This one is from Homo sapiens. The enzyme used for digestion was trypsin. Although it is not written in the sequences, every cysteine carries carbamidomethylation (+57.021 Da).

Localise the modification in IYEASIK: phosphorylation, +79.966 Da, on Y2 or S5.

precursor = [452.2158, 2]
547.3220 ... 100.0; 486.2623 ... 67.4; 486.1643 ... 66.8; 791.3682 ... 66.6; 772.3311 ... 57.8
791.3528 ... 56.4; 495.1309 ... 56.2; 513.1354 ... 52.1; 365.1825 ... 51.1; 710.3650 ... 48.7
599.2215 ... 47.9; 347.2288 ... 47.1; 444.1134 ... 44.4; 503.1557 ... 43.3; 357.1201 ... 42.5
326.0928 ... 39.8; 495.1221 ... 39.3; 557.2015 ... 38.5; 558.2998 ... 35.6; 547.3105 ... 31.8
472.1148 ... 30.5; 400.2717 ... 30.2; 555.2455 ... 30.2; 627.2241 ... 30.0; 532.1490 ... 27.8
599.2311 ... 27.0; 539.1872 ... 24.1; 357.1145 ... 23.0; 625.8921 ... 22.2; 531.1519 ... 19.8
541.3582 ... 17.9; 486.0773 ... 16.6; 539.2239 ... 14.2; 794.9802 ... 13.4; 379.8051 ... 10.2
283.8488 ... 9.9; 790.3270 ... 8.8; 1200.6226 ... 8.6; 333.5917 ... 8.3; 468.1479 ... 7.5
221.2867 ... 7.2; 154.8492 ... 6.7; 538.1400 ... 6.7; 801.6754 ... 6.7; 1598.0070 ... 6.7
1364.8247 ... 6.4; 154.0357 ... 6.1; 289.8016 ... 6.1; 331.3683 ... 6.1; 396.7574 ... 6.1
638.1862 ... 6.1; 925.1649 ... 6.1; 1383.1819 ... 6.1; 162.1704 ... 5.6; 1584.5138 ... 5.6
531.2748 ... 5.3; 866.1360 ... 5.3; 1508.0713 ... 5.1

The site is Y2, and the peptide is written IY(ph)EASIK. Agreement with y3 at 347.2288, b2 at 357.1201 and b3 at 486.1643 is found for Y2 but not for S5.

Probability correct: 95%
What each peak is:
347.2288	y3
547.3105	y5
357.1201	b2
486.1643	b3
557.2015	b4
772.3311	y6-H2O
468.1479	b3-H2O
539.1872	b4-H2O
444.1134	int. Y(ph)EA
531.1519	int. Y(ph)EAS